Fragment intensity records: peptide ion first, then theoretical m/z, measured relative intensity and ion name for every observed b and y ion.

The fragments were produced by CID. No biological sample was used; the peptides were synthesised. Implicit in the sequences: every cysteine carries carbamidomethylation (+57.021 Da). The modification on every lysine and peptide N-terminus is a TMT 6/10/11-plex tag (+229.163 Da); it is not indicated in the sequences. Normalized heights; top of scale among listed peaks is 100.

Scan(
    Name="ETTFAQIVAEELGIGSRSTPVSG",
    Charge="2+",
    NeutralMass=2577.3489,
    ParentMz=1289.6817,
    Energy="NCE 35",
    masses=np.array([460.260,561.308,630.333,703.373,708.377,730.373,779.414,779.907,790.405,836.449,847.427,900.479,907.472,960.511,1009.531,1016.549,1017.532,1020.556,1060.065,1110.589,1119.625,1130.616,1190.662,1259.659,1319.704,1388.702,1448.747,1459.739,1558.807,1561.831,1618.853,1671.891,1731.937,1788.958,1799.950,1870.987,1875.990]),
    heights=np.array([12.0,24.0,2.0,7.0,44.0,2.0,64.0,39.0,9.0,1.0,52.0,9.0,100.0,13.0,6.0,5.0,85.0,81.0,13.0,9.0,67.0,41.0,34.0,76.0,19.0,33.0,28.0,62.0,34.0,28.0,12.0,8.0,11.0,4.0,7.0,8.0,1.0]),
    annotation=["b2","b3","y13 2+","y7","b4","y15 2+","b5","y16 2+","y8","y17 2+","y9","y18 2+","b6","y10","y20 2+","b17 2+","y11","b7","b18 2+","b19 2+","b8","y12","b9","y13","b10","y14","b11","y15","y16","b12","b13","y17","b14","b15","y18","y19","b16"]
)

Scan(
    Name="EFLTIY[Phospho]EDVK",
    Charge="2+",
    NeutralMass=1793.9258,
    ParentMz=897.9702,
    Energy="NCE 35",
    masses=np.array([359.213,376.276,475.344,506.281,538.267,588.791,590.371,619.365,645.333,718.867,719.414,720.413,833.497,962.443,1075.527,1076.527,1176.575,1205.569,1289.659,1320.596,1419.665,1436.728]),
    heights=np.array([30.0,90.0,100.0,43.0,2.0,9.0,16.0,49.0,1.0,7.0,23.0,32.0,64.0,37.0,20.0,18.0,45.0,15.0,27.0,75.0,42.0,19.0]),
    annotation=["b1","y1","y2","b2","y6 2+","y7 2+","y3","b3","y8 2+","y9 2+","y4","b4","b5","y5","y6","b6","y7","b7","y8","b8","b9","y9"]
)

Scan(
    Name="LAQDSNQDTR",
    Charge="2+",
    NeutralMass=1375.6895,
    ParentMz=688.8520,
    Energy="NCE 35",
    masses=np.array([276.167,343.254,414.291,519.252,542.350,633.295,657.377,720.327,744.409,835.354,858.452,963.413,986.510,1034.450,1101.537,1202.585]),
    heights=np.array([52.0,8.0,7.0,1.0,8.0,2.0,100.0,51.0,4.0,4.0,5.0,5.0,5.0,15.0,100.0,4.0]),
    annotation=["y2","b1","b2","y4","b3","y5","b4","y6","b5","y7","b6","y8","b7","y9","b8","b9"]
)

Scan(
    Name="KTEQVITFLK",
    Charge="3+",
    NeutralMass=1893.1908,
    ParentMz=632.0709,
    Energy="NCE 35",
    masses=np.array([294.218,344.742,376.276,409.263,473.292,489.360,522.826,579.368,587.428,603.868,636.428,703.426,737.476,759.968,817.518,850.560,945.577,949.628,1044.645,1077.687,1157.729,1258.777]),
    heights=np.array([2.0,5.0,27.0,25.0,48.0,31.0,83.0,100.0,2.0,2.0,9.0,15.0,65.0,12.0,2.0,29.0,3.0,7.0,5.0,5.0,3.0,1.0]),
    annotation=["b1 2+","b2 2+","y1","b3 2+","b4 2+","y2","b5 2+","b6 2+","b1","y8 2+","y3","b8 2+","y4","b9 2+","b3","y5","b4","y6","b5","y7","b6","b7"]
)

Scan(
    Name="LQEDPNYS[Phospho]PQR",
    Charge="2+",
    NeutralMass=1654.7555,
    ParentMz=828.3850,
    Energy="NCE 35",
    masses=np.array([343.254,400.230,471.313,567.229,600.355,715.382,730.292,844.335,926.478,941.388,1056.415,1089.541,1481.651]),
    heights=np.array([2.0,15.0,2.0,2.0,6.0,100.0,5.0,17.0,3.0,41.0,2.0,3.0,2.0]),
    annotation=["b1","y3","b2","y4","b3","b4","y5","y6","b6","y7","y8","b7","b10"]
)

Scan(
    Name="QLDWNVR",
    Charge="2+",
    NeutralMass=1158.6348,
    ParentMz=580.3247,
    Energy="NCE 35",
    masses=np.array([175.119,274.187,345.172,358.229,388.230,401.714,471.313,574.310,586.340,689.337,772.419,802.421,886.462,985.530]),
    heights=np.array([7.0,3.0,3.0,14.0,4.0,3.0,17.0,100.0,46.0,25.0,7.0,17.0,7.0,16.0]),
    annotation=["y1","y2","y5 2+","b1","y3","y6 2+","b2","y4","b3","y5","b4","y6","b5","b6"]
)

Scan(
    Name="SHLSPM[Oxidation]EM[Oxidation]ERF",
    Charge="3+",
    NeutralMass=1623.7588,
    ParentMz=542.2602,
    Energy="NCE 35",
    masses=np.array([322.187,327.692,376.219,437.675,451.230,454.261,486.202,514.258,529.718,567.345,598.265,654.377,727.308,874.343,971.396]),
    heights=np.array([2.5,4.9,1.2,11.1,4.9,27.1,100.0,21.0,1.2,1.2,3.7,7.4,7.4,7.4,3.7]),
    annotation=["y2","b4 2+","b5 2+","y6 2+","y3","b2","y7 2+","b7 2+","y8 2+","b3","y4","b4","y5","y6","y7"]
)

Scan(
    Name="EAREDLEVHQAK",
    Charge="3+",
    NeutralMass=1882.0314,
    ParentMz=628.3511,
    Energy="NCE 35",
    masses=np.array([293.679,356.719,358.200,359.213,376.276,406.253,415.714,430.250,447.313,472.256,527.316,536.777,575.371,584.830,586.351,649.351,654.841,712.430,715.394,718.870,727.402,754.389,762.920,811.499,830.421,940.541,943.505,1053.625,1072.547,1171.616,1308.675]),
    heights=np.array([6.2,29.2,12.5,12.5,35.4,22.9,100.0,6.2,77.1,14.6,31.2,75.0,97.9,58.3,29.2,2.1,85.4,33.3,2.1,72.9,8.3,22.9,29.2,16.7,25.0,4.2,4.2,27.1,25.0,18.8,2.1]),
    annotation=["b3 2+","y4 2+","b4 2+","b1","y1","y5 2+","b5 2+","b2","y2","b6 2+","y7 2+","b7 2+","y3","y8 2+","b3","y9 2+","b9 2+","y4","b4","b10 2+","y10 2+","b11 2+","y11 2+","y5","b5","y6","b6","y7","b7","b8","b9"]
)

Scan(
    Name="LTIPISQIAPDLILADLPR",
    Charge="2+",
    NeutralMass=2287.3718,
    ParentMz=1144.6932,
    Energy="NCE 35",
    masses=np.array([343.254,385.256,444.302,500.283,513.303,557.386,561.830,571.320,597.348,654.439,684.404,767.523,797.488,817.977,854.555,866.504,910.572,923.046,973.570,982.613,1025.599,1095.698,1122.652,1166.735,1193.689,1263.787,1306.773,1378.814,1434.832,1491.898,1521.864,1604.982,1634.948,1718.067,1732.000,1845.084,1904.131,1946.132]),
    heights=np.array([7.0,11.0,19.0,3.0,7.0,41.0,2.0,4.0,1.0,2.0,5.0,10.0,5.0,2.0,4.0,8.0,26.0,1.0,1.0,14.0,4.0,18.0,51.0,18.0,24.0,1.0,8.0,11.0,5.0,3.0,17.0,6.0,3.0,3.0,100.0,4.0,12.0,8.0]),
    annotation=["b1","y3","b2","y4","y9 2+","b3","y10 2+","y5","y11 2+","b4","y6","b5","y7","y15 2+","b6","y16 2+","y8","y17 2+","y18 2+","b7","y9","b8","y10","b9","y11","b10","y12","b11","y13","b12","y14","b13","y15","b14","y16","y17","b16","y18"]
)

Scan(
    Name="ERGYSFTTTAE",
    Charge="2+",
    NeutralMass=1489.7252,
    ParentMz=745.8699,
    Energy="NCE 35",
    masses=np.array([219.098,320.145,359.213,411.719,421.193,485.253,515.314,522.241,535.777,572.335,586.301,636.825,669.309,672.343,735.399,822.431,919.404,969.499,1070.547,1132.527,1171.594,1272.642,1343.679]),
    heights=np.array([2.2,2.2,5.6,2.2,2.2,5.6,7.9,9.0,18.0,20.2,51.7,98.9,2.2,100.0,3.4,3.4,1.1,10.1,12.4,6.7,11.2,6.7,2.2]),
    annotation=["y2","y3","b1","b5 2+","y4","b6 2+","b2","y5","b7 2+","b3","b8 2+","b9 2+","y6","b10 2+","b4","b5","y8","b6","b7","y10","b8","b9","b10"]
)